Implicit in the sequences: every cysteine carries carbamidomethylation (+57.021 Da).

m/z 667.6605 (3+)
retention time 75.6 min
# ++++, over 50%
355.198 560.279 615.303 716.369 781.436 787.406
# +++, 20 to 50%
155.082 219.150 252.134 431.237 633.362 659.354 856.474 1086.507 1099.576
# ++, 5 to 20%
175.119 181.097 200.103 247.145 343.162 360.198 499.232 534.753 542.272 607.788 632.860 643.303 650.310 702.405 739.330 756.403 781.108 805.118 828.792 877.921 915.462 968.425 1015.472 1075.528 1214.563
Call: FVASHPM(ox)AGTAQAGVEAGQR
Chance of being right: 0.99
Formula: C84H133N27O28S; Monoisotopic mass: 1999.9534 Da; Cleavages seen: 11 of 19; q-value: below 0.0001; Neutral mass: 1999.960 Da; Order not fixed by the main ion series: F1-V2, A3-H5, P6-T10, G18-Q19
Fragment annotation:
y_7	716.369
y_8	787.406
y_5	560.279
y_4	431.237
a_2	219.150
b_11	1086.507
y_6	659.354
y_1	175.119
internal-AQ	200.103
b_10	1015.472
b_2	247.145
y_9	915.462
y_3	360.198
y_18++	877.921
b_5	542.272
b_11-H2O++	534.753
b_10-H2O++	499.232
b_13++	643.303
b_12++	607.788
b_12	1214.563

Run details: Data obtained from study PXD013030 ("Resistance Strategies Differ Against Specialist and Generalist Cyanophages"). Sample details: organism: Synechococcus; treatment: cyanophage infection. The digest was prepared with trypsin. The measurements used Q Exactive as the mass spectrometer and HCD for fragmentation.